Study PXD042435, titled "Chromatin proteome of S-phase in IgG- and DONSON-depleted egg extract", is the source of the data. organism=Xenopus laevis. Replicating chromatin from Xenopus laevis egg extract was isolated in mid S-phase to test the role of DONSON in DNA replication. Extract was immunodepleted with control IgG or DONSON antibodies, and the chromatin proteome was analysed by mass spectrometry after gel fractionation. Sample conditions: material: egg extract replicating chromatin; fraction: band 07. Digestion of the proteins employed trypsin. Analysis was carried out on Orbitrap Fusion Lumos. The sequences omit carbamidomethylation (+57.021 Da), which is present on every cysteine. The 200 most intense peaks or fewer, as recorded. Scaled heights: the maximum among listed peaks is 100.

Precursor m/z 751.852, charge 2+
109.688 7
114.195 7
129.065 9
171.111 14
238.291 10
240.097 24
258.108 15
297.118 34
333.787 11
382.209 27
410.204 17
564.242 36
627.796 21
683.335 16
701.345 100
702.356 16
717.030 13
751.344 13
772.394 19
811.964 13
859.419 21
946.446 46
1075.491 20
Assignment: EQGLESSAPPADSSK
How sure: very likely, 90%
Matched intensity: 60%; Precursor neutral mass: 1501.689 Da
Ion assignments: 701.345 [y_7], 946.446 [y_10], 297.118 [b_3-H2O], 240.097 [b_2-H2O], 859.419 [y_9], 1075.491 [y_11], 410.204 [b_4-H2O], 683.335 [y_7-H2O], 258.108 [b_2], 171.111 [internal GL]